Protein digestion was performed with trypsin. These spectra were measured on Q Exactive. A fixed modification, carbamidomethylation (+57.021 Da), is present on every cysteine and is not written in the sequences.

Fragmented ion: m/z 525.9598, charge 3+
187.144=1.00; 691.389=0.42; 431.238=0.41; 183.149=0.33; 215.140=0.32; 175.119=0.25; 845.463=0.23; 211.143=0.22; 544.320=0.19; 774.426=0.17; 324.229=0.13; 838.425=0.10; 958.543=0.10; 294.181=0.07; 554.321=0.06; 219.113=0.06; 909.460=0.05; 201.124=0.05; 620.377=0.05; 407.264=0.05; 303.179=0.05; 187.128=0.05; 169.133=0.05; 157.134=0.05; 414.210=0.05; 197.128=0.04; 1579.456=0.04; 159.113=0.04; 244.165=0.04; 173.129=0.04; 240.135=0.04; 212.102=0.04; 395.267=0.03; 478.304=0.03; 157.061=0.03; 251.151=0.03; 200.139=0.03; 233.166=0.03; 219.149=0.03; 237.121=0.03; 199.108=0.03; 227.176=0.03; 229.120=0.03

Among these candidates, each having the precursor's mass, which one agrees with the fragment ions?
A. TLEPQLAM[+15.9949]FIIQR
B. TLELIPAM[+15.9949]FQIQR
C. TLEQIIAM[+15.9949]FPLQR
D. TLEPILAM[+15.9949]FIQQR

D fits best. Tally of matched b and y ions: 3 for A, 7 for B, 3 for C and 9 for D.

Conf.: very strong
Fragment assignments:
175.12: y1
183.15: int(PI-CO)
187.14: a2
197.13: b2-H2O
211.14: int(PI)
215.14: b2
227.18: int(IL)
303.18: y2
324.23: int(PIL)
395.27: int(PILA)
414.21: y3-NH3
431.24: y3
544.32: y4
554.32: b5
691.39: y5
774.43: y6-CH4SO
838.43: y6
845.46: y7-CH4SO
909.46: y7
958.54: y8-CH4SO